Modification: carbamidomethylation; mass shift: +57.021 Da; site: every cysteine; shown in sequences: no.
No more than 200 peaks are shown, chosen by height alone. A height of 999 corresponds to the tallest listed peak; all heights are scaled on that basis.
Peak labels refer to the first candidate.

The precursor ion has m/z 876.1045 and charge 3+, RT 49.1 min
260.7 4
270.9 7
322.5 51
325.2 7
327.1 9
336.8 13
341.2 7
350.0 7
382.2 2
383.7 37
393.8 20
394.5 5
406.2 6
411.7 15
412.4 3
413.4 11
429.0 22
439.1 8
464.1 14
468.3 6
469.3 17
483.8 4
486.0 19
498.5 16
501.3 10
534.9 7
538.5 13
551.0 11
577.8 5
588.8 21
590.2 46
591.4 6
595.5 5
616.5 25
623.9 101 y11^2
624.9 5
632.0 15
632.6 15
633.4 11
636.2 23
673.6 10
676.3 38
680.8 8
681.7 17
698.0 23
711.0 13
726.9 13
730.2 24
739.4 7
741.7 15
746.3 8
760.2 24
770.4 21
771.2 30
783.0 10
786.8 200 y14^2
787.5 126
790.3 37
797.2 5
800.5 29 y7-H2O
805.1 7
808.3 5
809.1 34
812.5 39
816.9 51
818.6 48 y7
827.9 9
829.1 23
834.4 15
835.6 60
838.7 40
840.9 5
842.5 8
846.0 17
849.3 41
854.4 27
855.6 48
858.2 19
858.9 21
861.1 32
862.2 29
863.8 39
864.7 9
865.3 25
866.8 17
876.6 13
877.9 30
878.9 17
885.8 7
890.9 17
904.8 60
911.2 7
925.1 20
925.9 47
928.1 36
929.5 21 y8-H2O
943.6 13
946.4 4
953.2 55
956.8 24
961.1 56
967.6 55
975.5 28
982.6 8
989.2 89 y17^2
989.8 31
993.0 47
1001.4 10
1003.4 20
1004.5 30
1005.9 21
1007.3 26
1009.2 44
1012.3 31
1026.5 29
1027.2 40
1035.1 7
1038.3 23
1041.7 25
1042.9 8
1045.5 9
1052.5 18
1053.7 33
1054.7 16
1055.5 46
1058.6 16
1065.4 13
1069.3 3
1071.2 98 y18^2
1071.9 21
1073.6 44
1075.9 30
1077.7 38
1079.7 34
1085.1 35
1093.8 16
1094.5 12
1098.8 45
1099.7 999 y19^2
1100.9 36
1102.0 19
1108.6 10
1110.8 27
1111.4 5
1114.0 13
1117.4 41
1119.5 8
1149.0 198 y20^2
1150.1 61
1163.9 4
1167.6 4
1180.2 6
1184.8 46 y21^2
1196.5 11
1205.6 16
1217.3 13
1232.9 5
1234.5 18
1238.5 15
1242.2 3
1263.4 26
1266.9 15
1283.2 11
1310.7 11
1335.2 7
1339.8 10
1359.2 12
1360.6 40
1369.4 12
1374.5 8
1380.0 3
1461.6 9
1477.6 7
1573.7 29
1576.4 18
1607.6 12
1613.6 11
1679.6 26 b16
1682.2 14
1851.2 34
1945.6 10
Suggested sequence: GSNAVGYQNYPDNGLEEFIRLAAK (prob. 0.99)
PTMs: none; Formula: C116H176N32O38; Share of listed intensity explained: 35%; Cleavages seen: 9 of 23; From protein: Pyruvate carboxylase (C8U37_10548, A0A2T5IMW3); Location: 611-634; Organism: Trichococcus patagoniensis; Order taken from the database: G1-N3, Q8-Y10, P11-N13, G14-E16, F18-K24

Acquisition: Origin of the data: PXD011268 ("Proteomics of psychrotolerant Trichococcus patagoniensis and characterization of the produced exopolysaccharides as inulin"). The analysed material came from Trichococcus patagoniensis. Sample conditions: strain: DSM 18806T; material: cells; treatment: growth at 30 °C; extract: French press lysate, in-gel tryptic digest; fraction: gel slice a. The proteins were cleaved with trypsin. Fragmentation by CID; spectra measured on LTQ Orbitrap. Fragment tolerance: 0.5 m/z.